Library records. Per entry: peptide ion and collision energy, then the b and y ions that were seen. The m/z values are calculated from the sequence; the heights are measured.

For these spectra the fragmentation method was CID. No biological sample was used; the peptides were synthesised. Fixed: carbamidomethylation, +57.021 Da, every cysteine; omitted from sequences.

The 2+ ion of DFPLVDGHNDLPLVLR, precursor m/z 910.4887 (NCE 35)
288.2030 3 y(2)
360.1554 3 b(3)
387.2714 1 y(3)
473.2395 5 b(4)
538.8142 2 y(9)^2+
567.3250 2 y(10)^2+
572.3079 6 b(5)
597.4083 25 y(5)
624.8384 6 y(11)^2+
660.8146 1 b(12)^2+
674.3726 9 y(12)^2+
687.3348 1 b(6)
710.4923 30 y(6)
730.9146 2 y(13)^2+
766.8908 2 b(14)^2+
779.4410 100 y(14)^2+
823.4329 1 b(15)^2+
825.5193 5 y(7)
852.9752 69 y(15)^2+
881.4152 8 b(8)
939.5622 17 y(8)
995.4581 6 b(9)
1076.6211 10 y(9)
1110.4851 16 b(10)
1133.6426 25 y(10)
1223.5691 14 b(11)
1248.6696 38 y(11)
1320.6219 2 b(12)
1347.7379 9 y(12)
1460.8220 2 y(13)
1532.7744 5 b(14)
1557.8748 2 y(14)
1645.8584 4 b(15)

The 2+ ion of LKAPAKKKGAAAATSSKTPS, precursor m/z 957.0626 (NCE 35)
496.2564 1 y(11)^2+
609.4083 5 b(6)
654.4115 2 b(14)^2+
697.9276 2 b(15)^2+
707.3570 2 y(7)
737.5032 8 b(7)
741.4435 6 b(16)^2+
778.3941 2 y(8)
800.9545 25 y(17)^2+
805.4910 61 b(17)^2+
836.4730 17 y(18)^2+
849.4312 4 y(9)
856.0149 100 b(18)^2+
865.5982 10 b(8)
900.5205 2 y(19)^2+
904.5413 10 b(19)^2+
920.4683 2 y(10)
922.6196 1 b(9)
993.6567 4 b(10)
1048.5270 7 y(12)
1064.6938 5 b(11)
1135.7310 5 b(12)
1176.6219 7 y(13)
1206.7681 5 b(13)
1304.7168 5 y(14)
1307.8158 5 b(14)
1394.8478 2 b(15)
1481.8799 2 b(16)
1600.9017 2 y(17)
1609.9749 4 b(17)

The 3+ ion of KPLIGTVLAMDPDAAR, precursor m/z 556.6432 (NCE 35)
175.1190 2 y(1)
226.1550 2 b(2)
246.1561 1 y(2)
265.1401 23 y(5)^2+
317.1932 3 y(3)
322.6536 9 y(6)^2+
339.2391 2 b(3)
355.2340 2 b(7)^2+
388.1738 19 y(7)^2+
411.7760 11 b(8)^2+
423.6924 19 y(8)^2+
432.2201 7 y(4)
447.2946 24 b(9)^2+
452.3231 9 b(4)
480.2344 13 y(9)^2+
509.3446 1 b(5)
512.8148 33 b(10)^2+
529.2729 100 y(5)
570.3283 79 b(11)^2+
610.3923 2 b(6)
618.8547 2 b(12)^2+
644.2998 66 y(6)
676.3682 3 b(13)^2+
709.4607 18 b(7)
711.8867 4 b(14)^2+
747.4053 7 b(15)^2+
770.4136 2 y(15)^2+
775.3403 52 y(7)
822.5447 19 b(8)
846.3774 21 y(8)
893.5818 23 b(9)
959.4615 2 y(9)
1024.6223 4 b(10)
1139.6493 8 b(11)

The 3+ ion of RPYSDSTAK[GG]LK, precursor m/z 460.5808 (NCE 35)
147.1128 6 y(1)
251.6710 4 y(3)^2+
252.6319 2 b(4)^2+
254.1611 18 b(2)
260.1969 33 y(2)
287.1896 20 y(4)^2+
310.1454 11 b(5)^2+
337.7134 31 y(5)^2+
353.6614 26 b(6)^2+
381.2294 62 y(6)^2+
404.1852 29 b(7)^2+
417.2245 35 b(3)
438.7429 12 y(7)^2+
439.7038 30 b(8)^2+
482.2589 1 y(8)^2+
502.3347 93 y(3)
504.2565 11 b(4)
560.7727 50 b(9)^2+
563.7906 9 y(9)^2+
573.3719 100 y(4)
612.3170 3 y(10)^2+
617.3148 28 b(10)^2+
619.2834 42 b(5)
674.4196 22 y(5)
706.3155 25 b(6)
761.4516 5 y(6)
807.3632 13 b(7)
878.4003 11 b(8)

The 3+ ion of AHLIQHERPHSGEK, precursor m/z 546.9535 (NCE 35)
209.1033 14 b(2)
322.1874 8 b(3)
405.7145 2 y(7)^2+
420.2089 1 y(4)
435.2714 2 b(4)
470.2358 3 y(8)^2+
493.2700 3 b(8)^2+
538.7653 8 y(9)^2+
541.7963 3 b(9)^2+
602.7945 6 y(10)^2+
610.3258 2 b(10)^2+
654.3206 3 y(6)
659.3365 34 y(11)^2+
682.3525 1 b(12)^2+
715.8786 100 y(12)^2+
746.8738 13 b(13)^2+

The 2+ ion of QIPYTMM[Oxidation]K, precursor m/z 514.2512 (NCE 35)
242.1499 22 b(2)
294.1482 2 y(2)
393.6799 100 y(6)^2+
425.1887 3 y(3)
526.2364 5 y(4)
689.2997 2 y(5)
786.3525 83 y(6)